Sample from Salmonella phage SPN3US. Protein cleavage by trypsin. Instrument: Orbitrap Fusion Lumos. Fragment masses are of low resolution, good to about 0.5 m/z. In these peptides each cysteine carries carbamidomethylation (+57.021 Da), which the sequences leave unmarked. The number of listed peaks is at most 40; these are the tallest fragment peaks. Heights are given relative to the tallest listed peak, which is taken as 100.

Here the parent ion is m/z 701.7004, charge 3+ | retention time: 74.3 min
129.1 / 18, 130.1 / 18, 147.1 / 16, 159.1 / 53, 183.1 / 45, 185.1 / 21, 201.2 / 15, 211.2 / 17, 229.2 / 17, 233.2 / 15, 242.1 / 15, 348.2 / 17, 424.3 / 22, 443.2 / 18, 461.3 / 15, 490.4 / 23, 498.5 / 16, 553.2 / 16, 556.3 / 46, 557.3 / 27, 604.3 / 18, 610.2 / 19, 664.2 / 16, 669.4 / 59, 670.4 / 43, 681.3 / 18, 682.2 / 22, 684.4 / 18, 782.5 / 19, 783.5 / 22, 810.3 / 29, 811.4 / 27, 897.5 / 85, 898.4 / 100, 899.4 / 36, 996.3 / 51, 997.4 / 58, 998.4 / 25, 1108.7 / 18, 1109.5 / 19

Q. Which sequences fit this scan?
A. RTQGLLLDPIWEQENYK (99%)

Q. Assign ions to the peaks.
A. 129.1: a1 | 147.1: y1 | 159.1: immonium W | 424.3: y3 | 443.2: b4 | 553.2: y4 | 556.3: b5 | 664.2: y5-NH3 | 669.4: b6 | 681.3: y5 | 782.5: b7 | 810.3: y6 | 897.5: b8 or b15++ | 996.3: y7 | 1109.5: y8

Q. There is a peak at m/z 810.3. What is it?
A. The ion y6 accounts for m/z 810.3: the last 6 residues (EQENYK), charge 1+.